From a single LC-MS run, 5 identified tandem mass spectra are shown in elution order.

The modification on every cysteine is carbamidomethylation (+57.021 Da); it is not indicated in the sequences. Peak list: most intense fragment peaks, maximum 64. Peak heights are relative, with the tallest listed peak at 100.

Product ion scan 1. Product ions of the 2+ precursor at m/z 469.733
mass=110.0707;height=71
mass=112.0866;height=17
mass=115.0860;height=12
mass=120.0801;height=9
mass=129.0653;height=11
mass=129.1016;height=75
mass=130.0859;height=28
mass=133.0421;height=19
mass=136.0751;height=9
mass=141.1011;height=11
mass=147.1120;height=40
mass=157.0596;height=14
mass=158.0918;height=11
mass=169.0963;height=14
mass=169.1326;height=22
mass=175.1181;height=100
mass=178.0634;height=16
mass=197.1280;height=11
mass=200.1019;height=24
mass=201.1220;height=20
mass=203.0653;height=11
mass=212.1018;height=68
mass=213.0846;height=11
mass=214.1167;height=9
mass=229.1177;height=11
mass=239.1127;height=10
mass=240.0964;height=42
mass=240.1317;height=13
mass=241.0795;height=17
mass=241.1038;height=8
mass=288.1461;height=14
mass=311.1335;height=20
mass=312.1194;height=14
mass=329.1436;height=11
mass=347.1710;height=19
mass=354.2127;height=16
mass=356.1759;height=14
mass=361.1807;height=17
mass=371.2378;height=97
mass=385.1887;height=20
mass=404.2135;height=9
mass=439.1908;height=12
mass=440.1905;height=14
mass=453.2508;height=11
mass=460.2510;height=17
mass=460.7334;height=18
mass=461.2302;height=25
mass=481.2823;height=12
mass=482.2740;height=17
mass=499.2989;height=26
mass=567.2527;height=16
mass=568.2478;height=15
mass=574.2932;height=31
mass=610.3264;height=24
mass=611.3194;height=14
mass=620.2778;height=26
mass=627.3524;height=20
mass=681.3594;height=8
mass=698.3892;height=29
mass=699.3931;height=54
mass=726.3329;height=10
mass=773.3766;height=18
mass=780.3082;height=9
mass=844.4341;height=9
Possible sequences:
1) (-17.03)-QEAQQPVR (prob. 0.98)
Fragment ions:
mass=110.0707;height=71 (?)
mass=112.0866;height=17 (imm. R-NH3)
mass=115.0860;height=12 (?)
mass=120.0801;height=9 (?)
mass=129.0653;height=11 (?)
mass=129.1016;height=75 (?)
mass=130.0859;height=28 (?)
mass=133.0421;height=19 (?)
mass=136.0751;height=9 (?)
mass=141.1011;height=11 (?)
mass=147.1120;height=40 (?)
mass=157.0596;height=14 (?)
mass=158.0918;height=11 (y1-NH3)
mass=169.0963;height=14 (?)
mass=169.1326;height=22 (?)
mass=175.1181;height=100 (y1)
mass=178.0634;height=16 (?)
mass=197.1280;height=11 (?)
mass=200.1019;height=24 (?)
mass=201.1220;height=20 (?)
mass=203.0653;height=11 (?)
mass=212.1018;height=68 (?)
mass=213.0846;height=11 (a2)
mass=214.1167;height=9 (?)
mass=229.1177;height=11 (?)
mass=239.1127;height=10 (?)
mass=240.0964;height=42 (?)
mass=240.1317;height=13 (?)
mass=241.0795;height=17 (b2)
mass=241.1038;height=8 (?)
mass=288.1461;height=14 (?)
mass=311.1335;height=20 (EAQ-H2O internal)
mass=312.1194;height=14 (b3)
mass=329.1436;height=11 (EAQ internal)
mass=347.1710;height=19 (?)
mass=354.2127;height=16 (y3-NH3)
mass=356.1759;height=14 (?)
mass=361.1807;height=17 (?)
mass=371.2378;height=97 (y3)
mass=385.1887;height=20 (?)
mass=404.2135;height=9 (?)
mass=439.1908;height=12 (?)
mass=440.1905;height=14 (?)
mass=453.2508;height=11 (?)
mass=460.2510;height=17 (?)
mass=460.7334;height=18 (p-H2O^2+)
mass=461.2302;height=25 (?)
mass=481.2823;height=12 (y4-H2O)
mass=482.2740;height=17 (y4-NH3)
mass=499.2989;height=26 (y4)
mass=567.2527;height=16 (?)
mass=568.2478;height=15 (?)
mass=574.2932;height=31 (?)
mass=610.3264;height=24 (y5-NH3)
mass=611.3194;height=14 (?)
mass=620.2778;height=26 (?)
mass=627.3524;height=20 (y5)
mass=681.3594;height=8 (y6-NH3)
mass=698.3892;height=29 (y6)
mass=699.3931;height=54 (?)
mass=726.3329;height=10 (?)
mass=773.3766;height=18 (?)
mass=780.3082;height=9 (?)
mass=844.4341;height=9 (?)

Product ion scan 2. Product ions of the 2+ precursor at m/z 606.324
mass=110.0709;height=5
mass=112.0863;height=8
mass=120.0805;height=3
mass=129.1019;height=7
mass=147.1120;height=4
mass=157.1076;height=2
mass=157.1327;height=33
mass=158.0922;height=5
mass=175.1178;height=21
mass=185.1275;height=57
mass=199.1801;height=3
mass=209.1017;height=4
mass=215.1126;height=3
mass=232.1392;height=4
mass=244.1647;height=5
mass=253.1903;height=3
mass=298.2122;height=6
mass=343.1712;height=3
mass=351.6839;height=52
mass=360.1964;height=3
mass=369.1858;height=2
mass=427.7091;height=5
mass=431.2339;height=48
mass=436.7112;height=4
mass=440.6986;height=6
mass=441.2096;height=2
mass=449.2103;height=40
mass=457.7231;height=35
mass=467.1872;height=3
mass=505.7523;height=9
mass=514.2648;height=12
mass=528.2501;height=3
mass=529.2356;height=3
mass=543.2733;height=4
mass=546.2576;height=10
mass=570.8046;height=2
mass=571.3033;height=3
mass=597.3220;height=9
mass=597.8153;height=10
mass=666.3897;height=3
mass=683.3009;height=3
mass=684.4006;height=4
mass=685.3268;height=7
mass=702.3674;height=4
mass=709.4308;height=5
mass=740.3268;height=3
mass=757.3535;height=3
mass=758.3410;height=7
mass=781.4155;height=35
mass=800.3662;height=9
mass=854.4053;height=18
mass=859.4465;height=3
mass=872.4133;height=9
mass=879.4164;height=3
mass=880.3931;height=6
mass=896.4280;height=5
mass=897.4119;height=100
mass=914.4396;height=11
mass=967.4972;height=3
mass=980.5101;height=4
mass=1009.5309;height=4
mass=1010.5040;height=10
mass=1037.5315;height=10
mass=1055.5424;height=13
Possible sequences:
1) ALIPDRDAQGR (prob. 0.99)
Fragment ions:
mass=110.0709;height=5 (?)
mass=112.0863;height=8 (imm. R-NH3)
mass=120.0805;height=3 (?)
mass=129.1019;height=7 (?)
mass=147.1120;height=4 (?)
mass=157.1076;height=2 (y1-H2O)
mass=157.1327;height=33 (a2)
mass=158.0922;height=5 (y1-NH3)
mass=175.1178;height=21 (y1)
mass=185.1275;height=57 (b2)
mass=199.1801;height=3 (?)
mass=209.1017;height=4 (?)
mass=215.1126;height=3 (y2-NH3)
mass=232.1392;height=4 (y2)
mass=244.1647;height=5 (?)
mass=253.1903;height=3 (?)
mass=298.2122;height=6 (b3)
mass=343.1712;height=3 (y3-NH3)
mass=351.6839;height=52 (y6^2+)
mass=360.1964;height=3 (y3)
mass=369.1858;height=2 (PDR internal)
mass=427.7091;height=5 (?)
mass=431.2339;height=48 (y4)
mass=436.7112;height=4 (?)
mass=440.6986;height=6 (?)
mass=441.2096;height=2 (?)
mass=449.2103;height=40 (y8-NH3^2+)
mass=457.7231;height=35 (y8^2+)
mass=467.1872;height=3 (?)
mass=505.7523;height=9 (y9-NH3^2+)
mass=514.2648;height=12 (y9^2+)
mass=528.2501;height=3 (y5-H2O)
mass=529.2356;height=3 (y5-NH3)
mass=543.2733;height=4 (?)
mass=546.2576;height=10 (y5)
mass=570.8046;height=2 (y10^2+)
mass=571.3033;height=3 (y10^2+ isotope)
mass=597.3220;height=9 (p-H2O^2+)
mass=597.8153;height=10 (p-NH3^2+)
mass=666.3897;height=3 (b6)
mass=683.3009;height=3 (?)
mass=684.4006;height=4 (?)
mass=685.3268;height=7 (?)
mass=702.3674;height=4 (y6)
mass=709.4308;height=5 (?)
mass=740.3268;height=3 (?)
mass=757.3535;height=3 (?)
mass=758.3410;height=7 (?)
mass=781.4155;height=35 (b7)
mass=800.3662;height=9 (y7-NH3)
mass=854.4053;height=18 (?)
mass=859.4465;height=3 (?)
mass=872.4133;height=9 (?)
mass=879.4164;height=3 (?)
mass=880.3931;height=6 (?)
mass=896.4280;height=5 (y8-H2O)
mass=897.4119;height=100 (y8-NH3)
mass=914.4396;height=11 (y8)
mass=967.4972;height=3 (?)
mass=980.5101;height=4 (b9)
mass=1009.5309;height=4 (a10)
mass=1010.5040;height=10 (y9-NH3)
mass=1037.5315;height=10 (b10)
mass=1055.5424;height=13 (?)

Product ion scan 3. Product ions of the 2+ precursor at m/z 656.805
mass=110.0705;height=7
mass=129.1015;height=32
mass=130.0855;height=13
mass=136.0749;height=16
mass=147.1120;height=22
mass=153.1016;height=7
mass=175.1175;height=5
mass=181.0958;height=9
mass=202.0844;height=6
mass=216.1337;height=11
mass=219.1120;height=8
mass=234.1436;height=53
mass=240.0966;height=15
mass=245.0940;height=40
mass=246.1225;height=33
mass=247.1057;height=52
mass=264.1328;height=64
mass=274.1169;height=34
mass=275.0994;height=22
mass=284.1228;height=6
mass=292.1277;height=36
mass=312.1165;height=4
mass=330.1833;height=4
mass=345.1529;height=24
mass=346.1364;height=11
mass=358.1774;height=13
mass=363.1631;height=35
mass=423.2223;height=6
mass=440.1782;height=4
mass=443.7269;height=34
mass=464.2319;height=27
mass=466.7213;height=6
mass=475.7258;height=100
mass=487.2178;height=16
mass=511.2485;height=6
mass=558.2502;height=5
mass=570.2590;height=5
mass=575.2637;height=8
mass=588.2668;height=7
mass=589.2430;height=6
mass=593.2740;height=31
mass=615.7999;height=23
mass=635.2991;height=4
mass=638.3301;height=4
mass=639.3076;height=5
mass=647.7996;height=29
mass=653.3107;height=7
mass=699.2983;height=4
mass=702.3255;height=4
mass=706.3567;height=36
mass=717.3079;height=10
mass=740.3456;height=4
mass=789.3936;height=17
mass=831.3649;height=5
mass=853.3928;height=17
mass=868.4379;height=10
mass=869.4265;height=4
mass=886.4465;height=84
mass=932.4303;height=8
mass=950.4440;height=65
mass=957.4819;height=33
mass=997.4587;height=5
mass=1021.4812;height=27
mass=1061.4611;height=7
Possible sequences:
1) QYAPM(+15.99)IETESK (prob. 0.99)
Fragment ions:
mass=110.0705;height=7 (?)
mass=129.1015;height=32 (y1-H2O)
mass=130.0855;height=13 (y1-NH3)
mass=136.0749;height=16 (imm. Y)
mass=147.1120;height=22 (y1)
mass=153.1016;height=7 (?)
mass=175.1175;height=5 (?)
mass=181.0958;height=9 (?)
mass=202.0844;height=6 (?)
mass=216.1337;height=11 (y2-H2O)
mass=219.1120;height=8 (?)
mass=234.1436;height=53 (y2)
mass=240.0966;height=15 (?)
mass=245.0940;height=40 (PM(+15.99) internal)
mass=246.1225;height=33 (?)
mass=247.1057;height=52 (?)
mass=264.1328;height=64 (a2)
mass=274.1169;height=34 (b2-H2O)
mass=275.0994;height=22 (b2-NH3)
mass=284.1228;height=6 (?)
mass=292.1277;height=36 (b2)
mass=312.1165;height=4 (?)
mass=330.1833;height=4 (?)
mass=345.1529;height=24 (b3-H2O)
mass=346.1364;height=11 (b3-NH3)
mass=358.1774;height=13 (PM(+15.99)I internal)
mass=363.1631;height=35 (b3)
mass=423.2223;height=6 (?)
mass=440.1782;height=4 (?)
mass=443.7269;height=34 (y8-CH4SO^2+)
mass=464.2319;height=27 (y4)
mass=466.7213;height=6 (y8-H2O^2+)
mass=475.7258;height=100 (y8^2+)
mass=487.2178;height=16 (PM(+15.99)IE internal)
mass=511.2485;height=6 (y9^2+)
mass=558.2502;height=5 (?)
mass=570.2590;height=5 (?)
mass=575.2637;height=8 (y5-H2O)
mass=588.2668;height=7 (PM(+15.99)IET internal)
mass=589.2430;height=6 (b5-H2O)
mass=593.2740;height=31 (y5)
mass=615.7999;height=23 (?)
mass=635.2991;height=4 (?)
mass=638.3301;height=4 (?)
mass=639.3076;height=5 (?)
mass=647.7996;height=29 (p-H2O^2+)
mass=653.3107;height=7 (?)
mass=699.2983;height=4 (?)
mass=702.3255;height=4 (b6-H2O)
mass=706.3567;height=36 (y6)
mass=717.3079;height=10 (PM(+15.99)IETE internal)
mass=740.3456;height=4 (?)
mass=789.3936;height=17 (y7-CH4SO)
mass=831.3649;height=5 (b7-H2O)
mass=853.3928;height=17 (y7)
mass=868.4379;height=10 (?)
mass=869.4265;height=4 (?)
mass=886.4465;height=84 (y8-CH4SO)
mass=932.4303;height=8 (?)
mass=950.4440;height=65 (y8)
mass=957.4819;height=33 (y9-CH4SO)
mass=997.4587;height=5 (?)
mass=1021.4812;height=27 (y9)
mass=1061.4611;height=7 (b9-H2O)

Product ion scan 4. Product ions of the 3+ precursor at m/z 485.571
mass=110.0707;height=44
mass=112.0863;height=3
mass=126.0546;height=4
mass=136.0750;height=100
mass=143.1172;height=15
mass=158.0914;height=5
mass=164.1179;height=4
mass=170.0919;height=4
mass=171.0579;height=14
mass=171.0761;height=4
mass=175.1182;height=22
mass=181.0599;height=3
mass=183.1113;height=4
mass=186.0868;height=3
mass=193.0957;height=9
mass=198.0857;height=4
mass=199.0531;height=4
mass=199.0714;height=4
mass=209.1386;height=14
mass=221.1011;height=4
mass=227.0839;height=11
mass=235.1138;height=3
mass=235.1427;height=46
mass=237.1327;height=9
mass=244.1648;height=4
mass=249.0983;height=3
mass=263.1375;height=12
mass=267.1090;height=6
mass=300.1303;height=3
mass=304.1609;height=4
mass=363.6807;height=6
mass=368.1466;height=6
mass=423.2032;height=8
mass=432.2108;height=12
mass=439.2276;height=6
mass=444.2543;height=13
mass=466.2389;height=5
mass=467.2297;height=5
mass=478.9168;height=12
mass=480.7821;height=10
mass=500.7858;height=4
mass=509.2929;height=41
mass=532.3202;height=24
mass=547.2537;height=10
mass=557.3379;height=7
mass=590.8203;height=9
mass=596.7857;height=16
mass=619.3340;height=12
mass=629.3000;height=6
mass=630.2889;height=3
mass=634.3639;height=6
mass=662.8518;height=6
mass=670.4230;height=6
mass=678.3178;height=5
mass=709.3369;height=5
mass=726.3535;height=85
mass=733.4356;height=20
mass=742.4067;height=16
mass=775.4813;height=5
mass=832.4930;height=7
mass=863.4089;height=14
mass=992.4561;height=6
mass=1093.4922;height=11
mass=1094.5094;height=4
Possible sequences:
1) VYVTEHPYYQR (prob. 0.99)
Fragment ions:
mass=110.0707;height=44 (imm. H)
mass=112.0863;height=3 (imm. R-NH3)
mass=126.0546;height=4 (?)
mass=136.0750;height=100 (imm. Y)
mass=143.1172;height=15 (?)
mass=158.0914;height=5 (y1-NH3)
mass=164.1179;height=4 (?)
mass=170.0919;height=4 (?)
mass=171.0579;height=14 (?)
mass=171.0761;height=4 (?)
mass=175.1182;height=22 (y1)
mass=181.0599;height=3 (?)
mass=183.1113;height=4 (?)
mass=186.0868;height=3 (?)
mass=193.0957;height=9 (?)
mass=198.0857;height=4 (?)
mass=199.0531;height=4 (?)
mass=199.0714;height=4 (?)
mass=209.1386;height=14 (?)
mass=221.1011;height=4 (?)
mass=227.0839;height=11 (?)
mass=235.1138;height=3 (?)
mass=235.1427;height=46 (a2)
mass=237.1327;height=9 (?)
mass=244.1648;height=4 (?)
mass=249.0983;height=3 (EH-H2O internal)
mass=263.1375;height=12 (b2)
mass=267.1090;height=6 (EH internal)
mass=300.1303;height=3 (?)
mass=304.1609;height=4 (?)
mass=363.6807;height=6 (y5^2+)
mass=368.1466;height=6 (?)
mass=423.2032;height=8 (?)
mass=432.2108;height=12 (y6^2+)
mass=439.2276;height=6 (?)
mass=444.2543;height=13 (?)
mass=466.2389;height=5 (y3)
mass=467.2297;height=5 (?)
mass=478.9168;height=12 (?)
mass=480.7821;height=10 (?)
mass=500.7858;height=4 (?)
mass=509.2929;height=41 (?)
mass=532.3202;height=24 (?)
mass=547.2537;height=10 (y8^2+)
mass=557.3379;height=7 (?)
mass=590.8203;height=9 (?)
mass=596.7857;height=16 (y9^2+)
mass=619.3340;height=12 (?)
mass=629.3000;height=6 (y4)
mass=630.2889;height=3 (?)
mass=634.3639;height=6 (?)
mass=662.8518;height=6 (?)
mass=670.4230;height=6 (?)
mass=678.3178;height=5 (y10^2+)
mass=709.3369;height=5 (?)
mass=726.3535;height=85 (y5)
mass=733.4356;height=20 (?)
mass=742.4067;height=16 (?)
mass=775.4813;height=5 (?)
mass=832.4930;height=7 (?)
mass=863.4089;height=14 (y6)
mass=992.4561;height=6 (y7)
mass=1093.4922;height=11 (y8)
mass=1094.5094;height=4 (?)

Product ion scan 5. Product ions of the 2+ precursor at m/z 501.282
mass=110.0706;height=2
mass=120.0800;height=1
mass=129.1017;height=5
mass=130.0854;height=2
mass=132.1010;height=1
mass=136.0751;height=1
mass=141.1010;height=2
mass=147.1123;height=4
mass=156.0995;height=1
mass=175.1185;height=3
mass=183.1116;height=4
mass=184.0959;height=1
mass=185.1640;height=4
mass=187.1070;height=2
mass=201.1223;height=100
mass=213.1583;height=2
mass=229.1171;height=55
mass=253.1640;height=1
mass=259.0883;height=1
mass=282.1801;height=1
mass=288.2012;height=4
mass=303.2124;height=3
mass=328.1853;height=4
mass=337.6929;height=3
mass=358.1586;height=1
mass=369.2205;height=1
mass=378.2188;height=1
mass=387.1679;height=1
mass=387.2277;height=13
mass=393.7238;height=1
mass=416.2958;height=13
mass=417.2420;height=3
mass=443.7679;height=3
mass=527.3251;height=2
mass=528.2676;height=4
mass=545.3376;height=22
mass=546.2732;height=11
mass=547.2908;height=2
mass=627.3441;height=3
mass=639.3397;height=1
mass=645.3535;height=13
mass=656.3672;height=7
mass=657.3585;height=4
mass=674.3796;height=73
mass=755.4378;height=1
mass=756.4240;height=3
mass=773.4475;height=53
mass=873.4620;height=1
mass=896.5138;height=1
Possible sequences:
1) DLVEELRK (prob. 0.99)
Fragment ions:
mass=110.0706;height=2 (?)
mass=120.0800;height=1 (?)
mass=129.1017;height=5 (y1-H2O)
mass=130.0854;height=2 (y1-NH3)
mass=132.1010;height=1 (?)
mass=136.0751;height=1 (?)
mass=141.1010;height=2 (?)
mass=147.1123;height=4 (y1)
mass=156.0995;height=1 (?)
mass=175.1185;height=3 (?)
mass=183.1116;height=4 (?)
mass=184.0959;height=1 (?)
mass=185.1640;height=4 (LV-CO internal)
mass=187.1070;height=2 (?)
mass=201.1223;height=100 (a2)
mass=213.1583;height=2 (LV internal)
mass=229.1171;height=55 (b2)
mass=253.1640;height=1 (?)
mass=259.0883;height=1 (?)
mass=282.1801;height=1 (?)
mass=288.2012;height=4 (?)
mass=303.2124;height=3 (y2)
mass=328.1853;height=4 (b3)
mass=337.6929;height=3 (y5^2+)
mass=358.1586;height=1 (VEE internal)
mass=369.2205;height=1 (?)
mass=378.2188;height=1 (y6-H2O^2+)
mass=387.1679;height=1 (?)
mass=387.2277;height=13 (y6^2+)
mass=393.7238;height=1 (?)
mass=416.2958;height=13 (y3)
mass=417.2420;height=3 (?)
mass=443.7679;height=3 (y7^2+)
mass=527.3251;height=2 (y4-H2O)
mass=528.2676;height=4 (?)
mass=545.3376;height=22 (y4)
mass=546.2732;height=11 (?)
mass=547.2908;height=2 (?)
mass=627.3441;height=3 (?)
mass=639.3397;height=1 (?)
mass=645.3535;height=13 (?)
mass=656.3672;height=7 (y5-H2O)
mass=657.3585;height=4 (y5-NH3)
mass=674.3796;height=73 (y5)
mass=755.4378;height=1 (y6-H2O)
mass=756.4240;height=3 (y6-NH3)
mass=773.4475;height=53 (y6)
mass=873.4620;height=1 (?)
mass=896.5138;height=1 (?)

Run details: Digestion was done with trypsin. Instrument used: Orbitrap Exploris 480. Fragmentation used: HCD.